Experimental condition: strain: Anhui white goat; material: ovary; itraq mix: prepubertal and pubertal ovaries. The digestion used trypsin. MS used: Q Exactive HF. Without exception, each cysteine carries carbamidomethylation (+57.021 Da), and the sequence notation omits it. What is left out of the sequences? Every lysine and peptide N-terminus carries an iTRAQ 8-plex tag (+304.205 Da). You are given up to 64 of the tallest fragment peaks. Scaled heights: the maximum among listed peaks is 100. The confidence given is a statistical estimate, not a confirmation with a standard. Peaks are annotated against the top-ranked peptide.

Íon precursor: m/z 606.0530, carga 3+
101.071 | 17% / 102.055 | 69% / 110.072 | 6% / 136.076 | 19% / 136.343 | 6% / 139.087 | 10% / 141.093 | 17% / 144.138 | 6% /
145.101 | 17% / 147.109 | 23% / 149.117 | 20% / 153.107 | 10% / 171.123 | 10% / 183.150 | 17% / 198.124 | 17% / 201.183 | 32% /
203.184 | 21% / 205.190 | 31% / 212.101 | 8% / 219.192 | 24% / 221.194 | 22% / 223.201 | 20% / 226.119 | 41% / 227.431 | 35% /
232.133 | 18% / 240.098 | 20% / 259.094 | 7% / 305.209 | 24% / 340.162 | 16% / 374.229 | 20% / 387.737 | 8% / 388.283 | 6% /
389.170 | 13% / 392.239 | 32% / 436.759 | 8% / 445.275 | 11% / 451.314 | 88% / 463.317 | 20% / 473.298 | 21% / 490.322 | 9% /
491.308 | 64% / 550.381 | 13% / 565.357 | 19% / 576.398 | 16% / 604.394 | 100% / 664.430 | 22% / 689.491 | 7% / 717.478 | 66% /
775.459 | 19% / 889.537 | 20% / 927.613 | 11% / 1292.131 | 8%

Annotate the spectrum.
y1 +K 451.31 | y2 +V 550.38 | y3 +N 664.43 | y5 +PQ 889.54 | y5 2+ 445.28 | b1 +S 392.24 | b2 +V 491.31 | b3 +I 604.39 | b4 +L 717.48 | b6 +PL 927.61 | y4-NH3 775.46 | y5-NH3 2+ 436.76 | b2-H2O 473.30 | a2 463.32 | a3 576.40 | PQ-CO internal 198.12 | PQ internal 226.12 | PQN internal 340.16 | immonium Q 101.07 | intact tag 305.21

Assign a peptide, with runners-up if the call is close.
#1 SVILPLPQNVK | 99%

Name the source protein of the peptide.
Translation initiation factor eIF2 assembly protein (A0A8C2RAU5), residues 162 to 172 (other genes whose proteins hold it: 3).